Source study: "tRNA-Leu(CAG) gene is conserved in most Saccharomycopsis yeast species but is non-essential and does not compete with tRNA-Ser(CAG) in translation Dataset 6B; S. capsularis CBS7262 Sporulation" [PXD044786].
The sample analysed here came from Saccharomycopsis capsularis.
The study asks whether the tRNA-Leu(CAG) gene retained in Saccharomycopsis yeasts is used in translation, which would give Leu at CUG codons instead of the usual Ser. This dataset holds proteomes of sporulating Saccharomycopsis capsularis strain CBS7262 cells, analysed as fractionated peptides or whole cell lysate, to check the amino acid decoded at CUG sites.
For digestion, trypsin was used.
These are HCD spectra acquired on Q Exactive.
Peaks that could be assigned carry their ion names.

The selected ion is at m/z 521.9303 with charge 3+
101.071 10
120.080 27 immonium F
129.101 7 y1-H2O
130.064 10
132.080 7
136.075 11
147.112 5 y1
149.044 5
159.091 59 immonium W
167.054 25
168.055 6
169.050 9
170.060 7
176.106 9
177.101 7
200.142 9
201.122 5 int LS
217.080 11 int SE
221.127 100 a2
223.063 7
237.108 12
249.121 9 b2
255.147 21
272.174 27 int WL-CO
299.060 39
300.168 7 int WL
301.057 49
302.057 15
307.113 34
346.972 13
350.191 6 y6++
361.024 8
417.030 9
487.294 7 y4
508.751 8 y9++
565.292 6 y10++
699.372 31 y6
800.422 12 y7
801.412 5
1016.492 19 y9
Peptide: TFWLSETPDRPSK 99%
Modified residues: none | Calculated monoisotopic mass: 1562.7729 Da | Error: -2.5 ppm | Protein match: Endonuclease/exonuclease/phosphatase domain-containing protein (DASC09_039180, A0AAV5QP68) | Neutral mass: 1562.769 Da | Termini: one end was not made by the enzyme